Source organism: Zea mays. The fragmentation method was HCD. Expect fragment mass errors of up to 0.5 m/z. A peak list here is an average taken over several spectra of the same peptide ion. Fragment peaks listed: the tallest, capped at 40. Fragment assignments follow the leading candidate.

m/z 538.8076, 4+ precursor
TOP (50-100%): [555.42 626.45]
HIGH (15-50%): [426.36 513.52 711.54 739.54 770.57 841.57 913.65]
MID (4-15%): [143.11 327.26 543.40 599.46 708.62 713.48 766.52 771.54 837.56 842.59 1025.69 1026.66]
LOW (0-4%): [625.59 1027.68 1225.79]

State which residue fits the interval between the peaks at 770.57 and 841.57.
Gap: 71.00 | Match: alanine (A) | Residue mass: 71.04

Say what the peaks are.
- b3, 327.26
- b4, 426.36
- y10²⁺, 513.52
- y5, 543.40
- b5, 555.42
- b6, 626.45
- a7, 711.54
- b7, 739.54
- y7, 770.57
- y7 isotope, 771.54
- y8, 841.57
- y8 isotope, 842.59
- y18²⁺, 913.65
- y10, 1025.69
- y10 isotope, 1026.66
- y12, 1225.79

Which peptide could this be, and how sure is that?
RGLVEAITSEALAAARPGELK
How sure: high, 99%

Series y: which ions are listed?
y5, y7, y8, y10, y12 and y18.

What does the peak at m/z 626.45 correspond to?
Peak at m/z 626.45, assigned b6: the first 6 residues (RGLVEA), charge 1+.

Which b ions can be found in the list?
b3, b4, b5, b6 and b7.